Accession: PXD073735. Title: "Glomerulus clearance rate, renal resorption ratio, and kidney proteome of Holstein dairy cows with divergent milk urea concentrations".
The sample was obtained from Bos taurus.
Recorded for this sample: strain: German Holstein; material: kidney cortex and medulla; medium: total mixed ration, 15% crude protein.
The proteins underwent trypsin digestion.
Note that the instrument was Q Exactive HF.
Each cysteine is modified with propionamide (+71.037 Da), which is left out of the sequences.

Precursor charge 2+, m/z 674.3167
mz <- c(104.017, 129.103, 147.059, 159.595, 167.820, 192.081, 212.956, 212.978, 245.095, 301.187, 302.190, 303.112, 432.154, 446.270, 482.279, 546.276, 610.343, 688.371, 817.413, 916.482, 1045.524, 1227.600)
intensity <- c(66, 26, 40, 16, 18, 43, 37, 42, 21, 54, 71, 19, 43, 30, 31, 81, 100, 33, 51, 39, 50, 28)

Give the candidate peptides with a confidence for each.
#1 CQEVENQGTLR (0.99)

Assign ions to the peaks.
mz,ion
446.270,y(4)
688.371,y(6)
817.413,y(7)
916.482,y(8)
1045.524,y(9)
303.112,b(2)
432.154,b(3)
147.059,a(1)

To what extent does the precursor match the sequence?
theoretical_mz=674.3197; error=-4.5 ppm.

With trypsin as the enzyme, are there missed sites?
No, none.